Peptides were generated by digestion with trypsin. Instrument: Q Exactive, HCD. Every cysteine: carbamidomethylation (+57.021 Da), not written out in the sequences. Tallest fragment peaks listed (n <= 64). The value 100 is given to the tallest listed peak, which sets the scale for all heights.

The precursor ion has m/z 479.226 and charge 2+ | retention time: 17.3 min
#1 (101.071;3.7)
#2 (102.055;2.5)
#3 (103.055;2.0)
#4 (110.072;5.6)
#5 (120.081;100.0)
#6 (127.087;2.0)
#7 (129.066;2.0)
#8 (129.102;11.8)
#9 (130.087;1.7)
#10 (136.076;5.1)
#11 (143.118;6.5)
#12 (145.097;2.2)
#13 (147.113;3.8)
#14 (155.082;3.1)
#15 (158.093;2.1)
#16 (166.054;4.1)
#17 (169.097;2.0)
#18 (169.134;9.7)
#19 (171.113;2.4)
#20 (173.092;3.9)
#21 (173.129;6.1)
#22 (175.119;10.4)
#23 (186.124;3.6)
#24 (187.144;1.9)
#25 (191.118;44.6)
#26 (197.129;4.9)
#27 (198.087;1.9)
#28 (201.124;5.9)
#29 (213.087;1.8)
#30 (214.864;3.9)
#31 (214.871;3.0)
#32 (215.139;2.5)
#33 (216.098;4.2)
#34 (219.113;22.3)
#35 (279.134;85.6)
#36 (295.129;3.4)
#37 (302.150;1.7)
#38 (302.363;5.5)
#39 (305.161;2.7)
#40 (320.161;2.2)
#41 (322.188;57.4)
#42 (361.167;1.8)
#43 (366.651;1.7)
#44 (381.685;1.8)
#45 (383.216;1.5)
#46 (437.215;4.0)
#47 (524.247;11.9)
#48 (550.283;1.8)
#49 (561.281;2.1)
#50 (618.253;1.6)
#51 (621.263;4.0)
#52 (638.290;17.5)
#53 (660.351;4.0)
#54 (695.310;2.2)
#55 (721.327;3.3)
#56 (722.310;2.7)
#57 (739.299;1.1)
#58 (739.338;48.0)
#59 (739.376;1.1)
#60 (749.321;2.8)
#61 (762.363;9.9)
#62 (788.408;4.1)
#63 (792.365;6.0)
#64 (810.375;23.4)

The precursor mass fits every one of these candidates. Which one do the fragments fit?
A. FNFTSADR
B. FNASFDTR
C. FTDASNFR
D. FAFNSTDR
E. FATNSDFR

E fits best.

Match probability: 0.99
Peak labels: Imm-F (120.081); int. AT-CO (145.097); int. AT-H2O (155.082); y1-NH3+ (158.093); int. AT (173.092); y1+ (175.119); a2+ (191.118); int. TN-H2O (198.087); int. TN (216.098); b2+ (219.113); b3-H2O+ (302.150); y2-NH3+ (305.161); b3+ (320.161); y2+ (322.188); y6-H2O++ (361.167); y3+ (437.215); y4+ (524.247); b6-H2O+ (618.253); y5-NH3+ (621.263); y5+ (638.290); y6-H2O+ (721.327); y6-NH3+ (722.310); y6+ (739.338); y7-H2O+ (792.365); y7+ (810.375)